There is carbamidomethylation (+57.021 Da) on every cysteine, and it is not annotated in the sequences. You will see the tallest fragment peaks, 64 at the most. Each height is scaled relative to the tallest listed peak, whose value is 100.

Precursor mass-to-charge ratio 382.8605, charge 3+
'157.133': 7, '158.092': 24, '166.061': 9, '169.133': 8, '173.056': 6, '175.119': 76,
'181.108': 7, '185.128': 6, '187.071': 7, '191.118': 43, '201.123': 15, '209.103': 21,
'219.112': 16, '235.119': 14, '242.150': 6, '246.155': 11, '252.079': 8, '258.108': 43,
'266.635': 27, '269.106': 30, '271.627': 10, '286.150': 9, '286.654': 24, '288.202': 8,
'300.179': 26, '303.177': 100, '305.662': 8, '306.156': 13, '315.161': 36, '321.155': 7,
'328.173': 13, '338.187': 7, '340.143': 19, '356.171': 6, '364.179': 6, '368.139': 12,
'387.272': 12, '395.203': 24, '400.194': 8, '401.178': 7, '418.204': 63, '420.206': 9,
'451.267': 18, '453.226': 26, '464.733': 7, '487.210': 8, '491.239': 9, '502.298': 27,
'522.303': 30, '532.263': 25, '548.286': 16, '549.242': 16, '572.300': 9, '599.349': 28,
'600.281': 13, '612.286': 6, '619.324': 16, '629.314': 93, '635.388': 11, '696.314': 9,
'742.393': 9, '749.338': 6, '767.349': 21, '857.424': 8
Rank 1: FAADLPHGYR, very strong, 99%
Monoisotopic mass: 1145.5618 Da
Precursor error: -1.8 ppm
Bonds covered: 7 of 9
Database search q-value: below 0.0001
Taxon: Ruegeria pomeroyi
Residues whose order the peaks leave open: F1-A2, G8-Y9
Fragment assignments:
158.092  y1-17
175.119  y1
191.118  a2
219.112  b2
258.108  internal AAD
266.635  y4^2
315.161  y5^2
321.155  y2-17
395.203  y3
464.733  y8^2
532.263  y4
612.286  y5-17
629.314  y5
742.393  y6
857.424  y7
Likely interfering peptide: LMHAFMDGAR [z=3] - y2 246.155, y3 303.177, y4 418.204, b4 453.226, y5 549.242, y6 696.314, y7 767.349

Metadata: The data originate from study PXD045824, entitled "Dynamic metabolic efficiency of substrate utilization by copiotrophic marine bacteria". The study's record names Alteromonas macleodii and Ruegeria pomeroyi DSS-3. Protease for the digest: trypsin. Spectrometer: Orbitrap Fusion.